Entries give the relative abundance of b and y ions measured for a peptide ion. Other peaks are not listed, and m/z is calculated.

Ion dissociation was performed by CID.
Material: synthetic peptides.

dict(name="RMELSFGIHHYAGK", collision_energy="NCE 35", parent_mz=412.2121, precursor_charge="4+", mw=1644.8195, peak_list=[
    (138.089,1,"y(3)++"),
    (147.113,4,"y(1)"),
    (192.436,1,"y(5)+++"),
    (204.134,3,"y(2)"),
    (209.099,1,"b(3)++"),
    (219.621,4,"y(4)++"),
    (238.122,1,"y(6)+++"),
    (265.641,3,"b(4)++"),
    (275.171,5,"y(3)"),
    (275.817,2,"y(7)+++"),
    (288.149,18,"b(2)"),
    (288.150,18,"y(5)++"),
    (309.157,32,"b(5)++"),
    (343.847,75,"y(9)+++"),
    (356.680,19,"y(6)++"),
    (372.858,52,"y(10)+++"),
    (403.538,72,"b(10)+++"),
    (417.191,43,"b(3)"),
    (438.235,6,"y(4)"),
    (441.733,99,"y(8)++"),
    (497.247,5,"y(13)+++"),
    (500.579,11,"b(13)+++"),
    (515.267,94,"y(9)++"),
    (530.276,59,"b(4)"),
    (536.274,5,"b(9)++"),
    (558.783,100,"y(10)++"),
    (575.294,8,"y(5)"),
    (604.803,1,"b(10)++"),
    (615.325,10,"y(11)++"),
    (617.308,27,"b(5)"),
    (679.846,1,"y(12)++"),
    (686.335,1,"b(11)++"),
    (712.353,2,"y(6)"),
    (750.364,1,"b(13)++"),
    (764.376,1,"b(6)"),
    (821.397,1,"b(7)"),
    (825.437,1,"y(7)"),
    (882.458,1,"y(8)")
])

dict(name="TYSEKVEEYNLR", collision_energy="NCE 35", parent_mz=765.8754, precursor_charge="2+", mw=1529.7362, peak_list=[
    (265.118,6,"b(2)"),
    (288.203,3,"y(2)"),
    (352.150,2,"b(3)"),
    (402.246,10,"y(3)"),
    (412.201,1,"y(6)++"),
    (419.203,2,"b(7)++"),
    (481.193,7,"b(4)"),
    (525.783,8,"y(8)++"),
    (565.256,32,"b(9)++"),
    (565.309,32,"y(4)"),
    (590.304,11,"y(9)++"),
    (609.288,11,"b(5)"),
    (622.278,7,"b(10)++"),
    (633.820,73,"y(10)++"),
    (678.820,6,"b(11)++"),
    (694.352,38,"y(5)"),
    (708.356,41,"b(6)"),
    (715.352,10,"y(11)++"),
    (823.394,100,"y(6)"),
    (837.399,12,"b(7)"),
    (922.463,97,"y(7)"),
    (966.441,14,"b(8)"),
    (1050.558,32,"y(8)"),
    (1129.505,4,"b(9)"),
    (1179.600,10,"y(9)"),
    (1243.548,2,"b(10)"),
    (1266.632,16,"y(10)"),
    (1356.632,4,"b(11)")
])

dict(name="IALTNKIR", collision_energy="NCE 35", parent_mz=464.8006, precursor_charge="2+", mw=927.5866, peak_list=[
    (175.119,9,"y(1)"),
    (185.128,18,"b(2)"),
    (265.674,2,"y(4)++"),
    (288.203,8,"y(2)"),
    (298.213,4,"b(3)"),
    (316.198,6,"y(5)++"),
    (321.203,3,"b(6)++"),
    (372.740,100,"y(6)++"),
    (399.260,18,"b(4)"),
    (408.259,76,"y(7)++"),
    (416.298,10,"y(3)"),
    (513.303,5,"b(5)"),
    (530.341,22,"y(4)"),
    (631.389,50,"y(5)"),
    (641.398,5,"b(6)"),
    (744.473,44,"y(6)"),
    (754.482,11,"b(7)"),
    (815.510,8,"y(7)")
])

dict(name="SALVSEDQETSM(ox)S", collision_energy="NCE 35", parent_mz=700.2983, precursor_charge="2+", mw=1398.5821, peak_list=[
    (253.085,5,"y(2)"),
    (272.160,19,"b(3)"),
    (340.117,11,"y(3)"),
    (371.229,36,"b(4)"),
    (441.165,17,"y(4)"),
    (458.261,6,"b(5)"),
    (570.208,17,"y(5)"),
    (587.304,27,"b(6)"),
    (702.330,1,"b(7)"),
    (813.293,42,"y(7)"),
    (830.389,16,"b(8)"),
    (942.336,14,"y(8)"),
    (959.432,32,"b(9)"),
    (1029.368,100,"y(9)"),
    (1060.479,26,"b(10)"),
    (1128.436,14,"y(10)"),
    (1147.511,10,"b(11)"),
    (1241.520,1,"y(11)"),
    (1294.547,1,"b(12)")
])

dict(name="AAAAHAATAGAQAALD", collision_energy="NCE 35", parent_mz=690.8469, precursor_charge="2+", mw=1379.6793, peak_list=[
    (214.119,1,"b(3)"),
    (247.129,6,"y(2)"),
    (285.156,1,"b(4)"),
    (318.166,4,"y(3)"),
    (333.172,3,"b(8)++"),
    (389.203,7,"y(4)"),
    (397.201,2,"b(10)++"),
    (422.215,2,"b(5)"),
    (432.720,3,"b(11)++"),
    (493.252,6,"b(6)"),
    (496.749,8,"b(12)++"),
    (517.262,11,"y(5)"),
    (532.268,16,"b(13)++"),
    (564.289,10,"b(7)"),
    (567.786,67,"b(14)++"),
    (584.291,5,"y(13)++"),
    (588.299,9,"y(6)"),
    (624.328,100,"b(15)++"),
    (645.320,16,"y(7)"),
    (655.328,15,"y(15)++"),
    (665.337,9,"b(8)"),
    (716.357,7,"y(8)"),
    (736.374,12,"b(9)"),
    (793.395,5,"b(10)"),
    (817.405,8,"y(9)"),
    (864.432,11,"b(11)"),
    (888.442,3,"y(10)"),
    (959.479,4,"y(11)"),
    (992.491,12,"b(12)"),
    (1063.528,12,"b(13)"),
    (1096.538,1,"y(12)"),
    (1134.565,16,"b(14)"),
    (1167.575,1,"y(13)"),
    (1238.612,1,"y(14)"),
    (1247.649,1,"b(15)")
])

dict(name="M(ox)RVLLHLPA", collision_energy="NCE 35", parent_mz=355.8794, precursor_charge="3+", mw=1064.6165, peak_list=[
    (152.576,1,"b(2)++"),
    (187.108,7,"y(2)"),
    (202.110,1,"b(3)++"),
    (219.129,1,"y(4)++"),
    (258.652,3,"b(4)++"),
    (275.671,1,"y(5)++"),
    (300.192,2,"y(3)"),
    (304.144,1,"b(2)"),
    (315.194,1,"b(5)++"),
    (332.213,3,"y(6)++"),
    (381.747,1,"y(7)++"),
    (383.723,8,"b(6)++"),
    (403.212,5,"b(3)"),
    (437.251,1,"y(4)"),
    (440.265,100,"b(7)++"),
    (459.798,1,"y(8)++"),
    (488.792,21,"b(8)++"),
    (516.296,1,"b(4)"),
    (550.335,8,"y(5)"),
    (629.380,1,"b(5)"),
    (663.419,1,"y(6)"),
    (762.487,1,"y(7)"),
    (766.439,1,"b(6)")
])

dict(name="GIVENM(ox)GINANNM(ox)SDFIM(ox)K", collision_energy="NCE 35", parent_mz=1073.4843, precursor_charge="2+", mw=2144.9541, peak_list=[
    (399.224,2,"b(4)"),
    (407.232,12,"y(3)"),
    (513.267,3,"b(5)"),
    (554.301,20,"y(4)"),
    (566.244,1,"y(9)++"),
    (660.302,6,"b(6)"),
    (669.328,9,"y(5)"),
    (715.326,1,"y(12)++"),
    (717.324,4,"b(7)"),
    (756.360,17,"y(6)"),
    (817.355,4,"y(14)++"),
    (830.408,19,"b(8)"),
    (874.376,26,"y(15)++"),
    (903.395,14,"y(7)"),
    (938.897,26,"y(16)++"),
    (944.451,16,"b(9)"),
    (988.432,27,"y(17)++"),
    (1015.488,21,"b(10)"),
    (1017.438,31,"y(8)"),
    (1044.974,5,"y(18)++"),
    (1129.531,9,"b(11)"),
    (1131.481,42,"y(9)"),
    (1202.518,45,"y(10)"),
    (1243.574,7,"b(12)"),
    (1316.561,100,"y(11)"),
    (1390.609,8,"b(13)"),
    (1429.645,8,"y(12)"),
    (1477.641,5,"b(14)"),
    (1486.667,32,"y(13)"),
    (1592.668,16,"b(15)"),
    (1633.702,11,"y(14)"),
    (1739.736,7,"b(16)"),
    (1747.745,5,"y(15)"),
    (1852.820,13,"b(17)"),
    (1999.856,1,"b(18)")
])